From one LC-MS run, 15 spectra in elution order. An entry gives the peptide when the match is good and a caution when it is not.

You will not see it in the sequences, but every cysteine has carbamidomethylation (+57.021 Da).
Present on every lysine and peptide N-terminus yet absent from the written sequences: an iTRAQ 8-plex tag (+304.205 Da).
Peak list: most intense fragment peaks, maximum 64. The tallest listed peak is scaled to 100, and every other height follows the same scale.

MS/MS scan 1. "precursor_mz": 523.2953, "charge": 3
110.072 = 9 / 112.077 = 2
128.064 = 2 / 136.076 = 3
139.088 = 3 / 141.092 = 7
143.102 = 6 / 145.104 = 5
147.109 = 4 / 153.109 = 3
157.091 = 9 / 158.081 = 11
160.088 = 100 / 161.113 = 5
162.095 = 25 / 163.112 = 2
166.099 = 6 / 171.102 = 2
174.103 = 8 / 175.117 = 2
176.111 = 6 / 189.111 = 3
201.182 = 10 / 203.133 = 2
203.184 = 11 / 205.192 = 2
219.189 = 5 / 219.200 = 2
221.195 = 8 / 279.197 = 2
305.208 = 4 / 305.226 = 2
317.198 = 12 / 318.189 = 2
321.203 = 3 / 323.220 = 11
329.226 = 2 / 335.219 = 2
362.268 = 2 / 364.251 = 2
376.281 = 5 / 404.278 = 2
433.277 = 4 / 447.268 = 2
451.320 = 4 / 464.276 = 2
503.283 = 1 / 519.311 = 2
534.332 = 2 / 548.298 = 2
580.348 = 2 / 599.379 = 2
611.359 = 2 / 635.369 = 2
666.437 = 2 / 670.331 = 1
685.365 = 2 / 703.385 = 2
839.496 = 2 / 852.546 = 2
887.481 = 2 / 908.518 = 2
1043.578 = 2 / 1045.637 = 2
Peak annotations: -
Candidate sequences: unassigned

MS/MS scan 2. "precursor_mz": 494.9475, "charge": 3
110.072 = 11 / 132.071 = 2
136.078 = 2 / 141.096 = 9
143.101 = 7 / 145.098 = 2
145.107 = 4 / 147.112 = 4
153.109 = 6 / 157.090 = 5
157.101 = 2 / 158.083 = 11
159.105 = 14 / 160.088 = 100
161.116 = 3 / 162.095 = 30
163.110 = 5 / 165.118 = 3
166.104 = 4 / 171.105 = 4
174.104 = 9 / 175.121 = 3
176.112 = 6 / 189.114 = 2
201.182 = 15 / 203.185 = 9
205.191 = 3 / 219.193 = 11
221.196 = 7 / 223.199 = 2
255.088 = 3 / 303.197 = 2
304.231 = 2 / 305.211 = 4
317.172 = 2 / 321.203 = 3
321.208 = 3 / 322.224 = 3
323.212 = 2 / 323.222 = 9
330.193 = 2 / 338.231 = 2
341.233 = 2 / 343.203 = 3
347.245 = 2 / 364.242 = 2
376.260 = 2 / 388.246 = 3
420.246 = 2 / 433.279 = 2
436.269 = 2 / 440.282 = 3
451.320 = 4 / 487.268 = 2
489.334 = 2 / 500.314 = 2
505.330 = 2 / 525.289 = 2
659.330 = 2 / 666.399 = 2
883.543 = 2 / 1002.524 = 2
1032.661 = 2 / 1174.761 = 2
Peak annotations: -
Candidate sequences: none found

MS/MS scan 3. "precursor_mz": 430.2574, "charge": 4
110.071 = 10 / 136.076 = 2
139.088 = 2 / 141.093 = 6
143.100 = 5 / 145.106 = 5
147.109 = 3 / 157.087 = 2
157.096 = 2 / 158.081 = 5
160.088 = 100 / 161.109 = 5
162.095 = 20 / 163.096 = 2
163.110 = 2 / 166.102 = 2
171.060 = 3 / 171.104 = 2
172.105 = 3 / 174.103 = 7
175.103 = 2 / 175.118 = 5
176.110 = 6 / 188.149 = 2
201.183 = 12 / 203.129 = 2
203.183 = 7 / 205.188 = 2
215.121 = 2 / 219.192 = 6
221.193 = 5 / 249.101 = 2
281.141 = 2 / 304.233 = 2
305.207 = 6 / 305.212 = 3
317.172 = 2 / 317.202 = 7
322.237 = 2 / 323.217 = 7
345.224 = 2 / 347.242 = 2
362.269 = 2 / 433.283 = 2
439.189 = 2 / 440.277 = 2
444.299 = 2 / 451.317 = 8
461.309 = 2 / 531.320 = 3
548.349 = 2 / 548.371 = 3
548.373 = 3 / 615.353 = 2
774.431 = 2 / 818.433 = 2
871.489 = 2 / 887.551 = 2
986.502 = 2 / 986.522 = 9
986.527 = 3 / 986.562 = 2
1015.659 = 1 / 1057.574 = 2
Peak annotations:
986.522 → b6
451.317 → y1
548.371 → y2
531.320 → b2-NH3
305.212 → whole tag
548.349 → b2
461.309 → b1
1057.574 → b7
871.489 → b5
Candidate sequences: {"RSPPEDAIPK": 0.80}

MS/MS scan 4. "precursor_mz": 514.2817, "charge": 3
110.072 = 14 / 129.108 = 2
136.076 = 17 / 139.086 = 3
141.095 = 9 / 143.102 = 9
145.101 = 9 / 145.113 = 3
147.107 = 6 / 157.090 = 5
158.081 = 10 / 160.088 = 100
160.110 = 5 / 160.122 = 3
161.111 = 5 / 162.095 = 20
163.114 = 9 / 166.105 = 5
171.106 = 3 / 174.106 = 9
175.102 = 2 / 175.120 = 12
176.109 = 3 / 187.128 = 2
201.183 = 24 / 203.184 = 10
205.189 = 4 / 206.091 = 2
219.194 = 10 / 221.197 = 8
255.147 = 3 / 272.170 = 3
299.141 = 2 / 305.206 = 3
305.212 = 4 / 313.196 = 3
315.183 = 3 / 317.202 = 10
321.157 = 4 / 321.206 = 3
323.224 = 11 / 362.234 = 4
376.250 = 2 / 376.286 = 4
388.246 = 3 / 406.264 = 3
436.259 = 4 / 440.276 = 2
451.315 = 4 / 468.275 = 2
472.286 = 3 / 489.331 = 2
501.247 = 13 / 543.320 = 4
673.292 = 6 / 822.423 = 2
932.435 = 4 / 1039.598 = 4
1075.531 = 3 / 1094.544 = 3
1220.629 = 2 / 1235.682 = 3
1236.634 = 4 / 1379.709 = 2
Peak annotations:
136.076 → imm Y
501.247 → y3
175.120 → y1
673.292 → y5
436.259 → b1
305.212 → whole tag
321.157 → y2-NH3
Candidate sequences: {"MKGDYYR": 0.90}

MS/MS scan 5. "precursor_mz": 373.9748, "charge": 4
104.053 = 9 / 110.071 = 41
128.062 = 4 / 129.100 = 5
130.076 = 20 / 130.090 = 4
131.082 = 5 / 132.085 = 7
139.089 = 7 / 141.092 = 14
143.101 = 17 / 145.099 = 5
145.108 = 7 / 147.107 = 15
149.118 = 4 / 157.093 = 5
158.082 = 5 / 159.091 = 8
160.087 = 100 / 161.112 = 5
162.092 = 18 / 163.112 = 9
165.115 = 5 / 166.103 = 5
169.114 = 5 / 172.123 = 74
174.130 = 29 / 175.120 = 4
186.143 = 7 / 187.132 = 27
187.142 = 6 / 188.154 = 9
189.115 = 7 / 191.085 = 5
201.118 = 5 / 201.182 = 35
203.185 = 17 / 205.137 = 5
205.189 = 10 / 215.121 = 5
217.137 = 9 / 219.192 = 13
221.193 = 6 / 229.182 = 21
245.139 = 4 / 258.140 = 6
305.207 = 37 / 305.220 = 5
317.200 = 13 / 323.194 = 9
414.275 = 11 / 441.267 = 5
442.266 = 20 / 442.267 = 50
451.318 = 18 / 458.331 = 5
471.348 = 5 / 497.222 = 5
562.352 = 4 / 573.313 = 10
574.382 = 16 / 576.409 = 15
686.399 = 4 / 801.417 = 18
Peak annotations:
442.267 → b1
110.071 → imm H
451.318 → y1
801.417 → b4
414.275 → a1
573.313 → b2
104.053 → imm M
686.399 → b3
562.352 → y2-NH3
Candidate sequences: {"HMLDLQK": 0.70}

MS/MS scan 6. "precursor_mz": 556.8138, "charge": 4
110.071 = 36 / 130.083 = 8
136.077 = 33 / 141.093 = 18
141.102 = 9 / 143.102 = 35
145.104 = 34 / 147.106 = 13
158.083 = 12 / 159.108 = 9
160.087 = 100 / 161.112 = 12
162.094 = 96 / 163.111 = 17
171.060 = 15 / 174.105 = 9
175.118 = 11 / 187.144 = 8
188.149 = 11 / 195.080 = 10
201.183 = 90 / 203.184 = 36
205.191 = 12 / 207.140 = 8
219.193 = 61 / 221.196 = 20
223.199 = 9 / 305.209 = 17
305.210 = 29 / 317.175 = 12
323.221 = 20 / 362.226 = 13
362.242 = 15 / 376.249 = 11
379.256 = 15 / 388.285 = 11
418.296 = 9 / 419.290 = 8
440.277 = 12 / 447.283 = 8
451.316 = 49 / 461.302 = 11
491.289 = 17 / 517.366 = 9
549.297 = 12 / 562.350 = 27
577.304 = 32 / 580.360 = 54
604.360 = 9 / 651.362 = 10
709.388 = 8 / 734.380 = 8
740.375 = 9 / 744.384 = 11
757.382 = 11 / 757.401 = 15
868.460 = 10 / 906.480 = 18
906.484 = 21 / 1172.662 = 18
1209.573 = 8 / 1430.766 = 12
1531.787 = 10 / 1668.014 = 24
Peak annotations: -
Candidate sequences: no confident match

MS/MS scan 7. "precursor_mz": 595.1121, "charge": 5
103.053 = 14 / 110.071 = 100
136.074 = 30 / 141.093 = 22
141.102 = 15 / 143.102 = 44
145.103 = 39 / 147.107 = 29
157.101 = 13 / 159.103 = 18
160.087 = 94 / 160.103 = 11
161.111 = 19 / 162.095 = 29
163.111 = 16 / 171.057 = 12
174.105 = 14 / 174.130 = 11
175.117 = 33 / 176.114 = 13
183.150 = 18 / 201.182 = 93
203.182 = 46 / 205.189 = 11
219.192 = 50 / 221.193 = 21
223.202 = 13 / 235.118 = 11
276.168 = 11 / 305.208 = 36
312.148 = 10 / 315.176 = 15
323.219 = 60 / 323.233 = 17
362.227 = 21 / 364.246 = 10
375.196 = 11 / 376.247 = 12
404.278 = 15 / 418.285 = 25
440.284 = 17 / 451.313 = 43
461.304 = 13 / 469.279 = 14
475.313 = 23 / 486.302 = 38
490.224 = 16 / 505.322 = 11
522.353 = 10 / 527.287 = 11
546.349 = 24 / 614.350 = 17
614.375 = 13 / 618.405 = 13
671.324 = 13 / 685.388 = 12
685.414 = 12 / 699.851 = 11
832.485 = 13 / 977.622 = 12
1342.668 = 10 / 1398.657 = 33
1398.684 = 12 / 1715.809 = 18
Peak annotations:
110.071 → imm H
486.302 → y4
175.117 → y1
136.074 → imm Y
1715.809 → b12-H2O
469.279 → y4-NH3
671.324 → b8 2+
1398.684 → b9
685.388 → y7
699.851 → b9 2+
276.168 → y2
Candidate sequences: {"CTYRPVMEGPHTVHVAFAGAPITR": 0.55}

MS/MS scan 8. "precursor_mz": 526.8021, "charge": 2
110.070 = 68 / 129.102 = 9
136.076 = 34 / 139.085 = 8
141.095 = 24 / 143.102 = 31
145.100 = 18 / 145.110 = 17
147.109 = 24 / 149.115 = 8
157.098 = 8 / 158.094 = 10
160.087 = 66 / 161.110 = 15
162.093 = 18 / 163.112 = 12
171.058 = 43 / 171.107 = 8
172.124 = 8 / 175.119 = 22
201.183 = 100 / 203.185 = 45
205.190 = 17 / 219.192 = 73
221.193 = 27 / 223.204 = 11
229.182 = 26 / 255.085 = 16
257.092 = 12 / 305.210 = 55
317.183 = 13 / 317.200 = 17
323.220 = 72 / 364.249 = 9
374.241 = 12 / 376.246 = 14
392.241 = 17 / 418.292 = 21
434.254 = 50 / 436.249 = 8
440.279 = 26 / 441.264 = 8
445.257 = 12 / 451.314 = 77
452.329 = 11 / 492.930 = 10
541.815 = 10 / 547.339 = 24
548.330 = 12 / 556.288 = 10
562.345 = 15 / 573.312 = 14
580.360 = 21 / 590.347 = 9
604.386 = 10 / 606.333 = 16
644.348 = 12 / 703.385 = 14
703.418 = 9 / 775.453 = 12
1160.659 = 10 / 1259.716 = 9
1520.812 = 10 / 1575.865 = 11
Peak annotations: -
Candidate sequences: unassigned

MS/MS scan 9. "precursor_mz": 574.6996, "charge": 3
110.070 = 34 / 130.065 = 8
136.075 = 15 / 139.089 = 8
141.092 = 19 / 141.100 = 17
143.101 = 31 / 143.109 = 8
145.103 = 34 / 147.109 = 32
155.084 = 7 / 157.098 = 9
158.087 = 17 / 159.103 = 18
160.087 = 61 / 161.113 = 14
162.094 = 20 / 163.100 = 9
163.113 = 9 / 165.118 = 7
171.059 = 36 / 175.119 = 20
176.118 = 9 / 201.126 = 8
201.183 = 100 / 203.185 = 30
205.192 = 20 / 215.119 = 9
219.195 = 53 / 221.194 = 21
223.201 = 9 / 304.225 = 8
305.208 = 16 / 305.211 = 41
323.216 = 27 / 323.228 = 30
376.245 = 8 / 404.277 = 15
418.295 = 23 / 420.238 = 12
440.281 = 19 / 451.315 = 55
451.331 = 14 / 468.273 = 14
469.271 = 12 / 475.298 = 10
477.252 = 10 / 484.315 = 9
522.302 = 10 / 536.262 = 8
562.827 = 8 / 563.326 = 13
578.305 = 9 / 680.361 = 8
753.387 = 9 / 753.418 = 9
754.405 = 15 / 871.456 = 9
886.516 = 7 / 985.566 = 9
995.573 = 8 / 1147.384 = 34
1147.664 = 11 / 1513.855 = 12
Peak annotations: -
Candidate sequences: unknown

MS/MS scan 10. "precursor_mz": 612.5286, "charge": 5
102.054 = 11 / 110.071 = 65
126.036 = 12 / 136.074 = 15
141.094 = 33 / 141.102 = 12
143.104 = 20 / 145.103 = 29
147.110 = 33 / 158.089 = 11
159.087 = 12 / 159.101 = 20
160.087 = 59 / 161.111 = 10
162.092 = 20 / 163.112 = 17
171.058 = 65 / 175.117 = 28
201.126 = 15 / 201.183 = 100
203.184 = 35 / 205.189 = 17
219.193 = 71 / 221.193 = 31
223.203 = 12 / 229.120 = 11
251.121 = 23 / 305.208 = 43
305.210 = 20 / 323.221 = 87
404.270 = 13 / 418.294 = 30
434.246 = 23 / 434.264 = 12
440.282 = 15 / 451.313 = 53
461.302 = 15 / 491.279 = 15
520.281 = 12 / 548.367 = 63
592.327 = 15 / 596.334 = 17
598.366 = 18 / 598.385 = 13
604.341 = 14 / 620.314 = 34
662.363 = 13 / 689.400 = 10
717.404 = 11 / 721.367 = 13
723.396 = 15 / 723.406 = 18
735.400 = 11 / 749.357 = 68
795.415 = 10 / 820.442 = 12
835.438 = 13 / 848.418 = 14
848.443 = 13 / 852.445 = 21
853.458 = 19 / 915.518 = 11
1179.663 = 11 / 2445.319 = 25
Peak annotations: -
Candidate sequences: unidentified

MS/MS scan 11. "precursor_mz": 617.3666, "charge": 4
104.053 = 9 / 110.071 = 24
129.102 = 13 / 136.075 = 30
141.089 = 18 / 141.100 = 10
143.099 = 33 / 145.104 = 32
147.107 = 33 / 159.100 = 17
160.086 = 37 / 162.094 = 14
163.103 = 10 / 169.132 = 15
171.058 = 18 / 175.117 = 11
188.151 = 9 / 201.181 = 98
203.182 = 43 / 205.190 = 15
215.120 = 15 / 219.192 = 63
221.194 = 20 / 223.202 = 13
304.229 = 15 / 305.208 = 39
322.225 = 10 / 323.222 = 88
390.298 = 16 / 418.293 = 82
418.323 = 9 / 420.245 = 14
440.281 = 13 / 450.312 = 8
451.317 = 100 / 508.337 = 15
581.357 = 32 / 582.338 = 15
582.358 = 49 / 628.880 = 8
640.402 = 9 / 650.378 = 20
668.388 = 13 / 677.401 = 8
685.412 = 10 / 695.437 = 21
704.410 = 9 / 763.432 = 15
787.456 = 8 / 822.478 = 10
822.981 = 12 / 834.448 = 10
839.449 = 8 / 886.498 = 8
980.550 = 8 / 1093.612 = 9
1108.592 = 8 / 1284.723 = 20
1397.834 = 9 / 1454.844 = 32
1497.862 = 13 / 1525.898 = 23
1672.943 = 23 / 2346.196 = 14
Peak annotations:
451.317 → y1
418.293 → b1
582.358 → y2
305.208 → whole tag
695.437 → y3
390.298 → a1
822.981 → b11 2+ iso1
822.478 → b11 2+
104.053 → imm M
886.498 → b12 2+
Candidate sequences: {"LGFTGSTSVGKQIMK": 0.75}

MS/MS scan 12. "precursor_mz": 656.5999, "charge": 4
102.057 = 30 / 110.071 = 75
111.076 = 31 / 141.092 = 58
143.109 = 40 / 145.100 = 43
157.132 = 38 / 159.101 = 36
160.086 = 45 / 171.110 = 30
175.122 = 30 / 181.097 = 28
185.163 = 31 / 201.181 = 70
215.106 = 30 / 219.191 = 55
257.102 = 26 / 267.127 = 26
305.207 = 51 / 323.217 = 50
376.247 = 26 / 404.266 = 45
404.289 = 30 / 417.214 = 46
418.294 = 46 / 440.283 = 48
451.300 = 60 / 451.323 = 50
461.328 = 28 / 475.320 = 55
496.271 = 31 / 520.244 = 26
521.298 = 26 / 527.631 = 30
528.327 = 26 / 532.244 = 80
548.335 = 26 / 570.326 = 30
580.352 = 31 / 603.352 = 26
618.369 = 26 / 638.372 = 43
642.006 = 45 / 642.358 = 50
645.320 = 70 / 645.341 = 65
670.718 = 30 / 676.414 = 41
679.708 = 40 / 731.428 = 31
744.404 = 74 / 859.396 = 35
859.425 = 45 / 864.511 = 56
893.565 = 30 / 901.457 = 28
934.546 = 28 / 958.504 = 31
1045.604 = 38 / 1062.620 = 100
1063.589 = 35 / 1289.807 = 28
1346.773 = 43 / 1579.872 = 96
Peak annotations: -
Candidate sequences: unknown

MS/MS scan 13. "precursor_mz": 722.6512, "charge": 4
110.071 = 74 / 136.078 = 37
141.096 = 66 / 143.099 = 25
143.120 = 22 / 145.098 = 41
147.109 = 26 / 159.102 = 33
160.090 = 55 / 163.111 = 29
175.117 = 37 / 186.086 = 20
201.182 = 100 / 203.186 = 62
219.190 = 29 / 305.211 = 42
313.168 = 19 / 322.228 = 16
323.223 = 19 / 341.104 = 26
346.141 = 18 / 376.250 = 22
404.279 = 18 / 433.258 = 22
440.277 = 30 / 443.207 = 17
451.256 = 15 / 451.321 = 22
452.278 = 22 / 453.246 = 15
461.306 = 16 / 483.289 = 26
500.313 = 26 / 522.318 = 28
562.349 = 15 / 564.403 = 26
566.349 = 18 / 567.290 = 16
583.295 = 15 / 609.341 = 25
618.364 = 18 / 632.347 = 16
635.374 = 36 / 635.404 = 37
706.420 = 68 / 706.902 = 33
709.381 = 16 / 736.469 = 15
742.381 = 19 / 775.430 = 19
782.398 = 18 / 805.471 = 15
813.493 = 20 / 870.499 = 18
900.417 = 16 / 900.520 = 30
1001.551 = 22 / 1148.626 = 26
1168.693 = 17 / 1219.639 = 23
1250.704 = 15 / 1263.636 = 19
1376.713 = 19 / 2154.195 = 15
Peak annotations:
110.071 → imm H
706.420 → y6
305.211 → whole tag
136.078 → imm Y
175.117 → y1
706.902 → b7 2+
900.520 → y8
500.313 → b3 2+
1148.626 → y10
433.258 → y3-H2O
1001.551 → y9
1376.713 → y12
1263.636 → y11
618.364 → y5-NH3
870.499 → b10 2+
Candidate sequences: {"KFDLGQDVIDFTGHALALYR": 0.90}

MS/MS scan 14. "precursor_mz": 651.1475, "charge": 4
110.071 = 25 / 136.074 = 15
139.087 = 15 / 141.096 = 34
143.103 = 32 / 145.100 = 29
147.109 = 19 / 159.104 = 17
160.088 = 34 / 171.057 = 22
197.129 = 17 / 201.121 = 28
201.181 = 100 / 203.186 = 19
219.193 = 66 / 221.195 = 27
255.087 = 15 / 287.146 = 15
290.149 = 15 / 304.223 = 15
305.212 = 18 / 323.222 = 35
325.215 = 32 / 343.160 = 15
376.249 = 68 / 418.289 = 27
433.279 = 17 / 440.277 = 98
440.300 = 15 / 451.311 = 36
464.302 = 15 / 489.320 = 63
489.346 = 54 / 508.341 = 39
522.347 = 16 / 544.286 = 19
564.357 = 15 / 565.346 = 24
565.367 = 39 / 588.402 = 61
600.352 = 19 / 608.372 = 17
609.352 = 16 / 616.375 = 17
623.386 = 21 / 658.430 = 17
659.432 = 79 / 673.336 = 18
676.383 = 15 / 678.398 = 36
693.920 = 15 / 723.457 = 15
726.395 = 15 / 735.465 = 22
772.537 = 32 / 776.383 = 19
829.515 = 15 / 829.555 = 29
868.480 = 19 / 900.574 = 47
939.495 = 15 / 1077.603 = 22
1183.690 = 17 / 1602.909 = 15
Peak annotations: -
Candidate sequences: no confident match

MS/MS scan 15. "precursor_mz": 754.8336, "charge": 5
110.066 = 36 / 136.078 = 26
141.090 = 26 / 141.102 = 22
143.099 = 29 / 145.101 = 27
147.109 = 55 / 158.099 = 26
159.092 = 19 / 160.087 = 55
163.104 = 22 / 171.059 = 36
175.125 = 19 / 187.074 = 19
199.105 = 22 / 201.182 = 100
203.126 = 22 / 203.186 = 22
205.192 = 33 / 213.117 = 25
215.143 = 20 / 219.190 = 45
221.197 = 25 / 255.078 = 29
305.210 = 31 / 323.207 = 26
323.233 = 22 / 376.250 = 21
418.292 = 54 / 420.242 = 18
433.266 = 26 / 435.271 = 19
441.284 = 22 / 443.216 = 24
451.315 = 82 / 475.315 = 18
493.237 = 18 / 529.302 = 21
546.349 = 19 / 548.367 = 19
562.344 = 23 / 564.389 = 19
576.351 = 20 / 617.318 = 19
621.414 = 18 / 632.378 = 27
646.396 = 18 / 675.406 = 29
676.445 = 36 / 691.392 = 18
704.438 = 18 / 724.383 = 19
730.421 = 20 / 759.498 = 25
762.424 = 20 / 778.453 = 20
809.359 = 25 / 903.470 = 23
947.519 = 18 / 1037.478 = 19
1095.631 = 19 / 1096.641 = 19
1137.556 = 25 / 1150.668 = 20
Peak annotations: -
Candidate sequences: unassigned

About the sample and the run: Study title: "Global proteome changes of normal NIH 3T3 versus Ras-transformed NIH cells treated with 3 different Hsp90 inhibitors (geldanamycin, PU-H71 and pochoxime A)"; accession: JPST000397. Origin (species): Mus musculus. The sample: material: cultured fibroblast cells; time: 24 h treatment; medium: DMEM with 10% fetal bovine serum; mixed in run: normal NIH-3T3 and Ras-transformed NIH-3T3 cells treated with vehicle (DMSO), geldanamycin, PU-H71 or pochoxime A. Proteolytic enzyme: trypsin. The peptides were measured on TripleTOF 5600.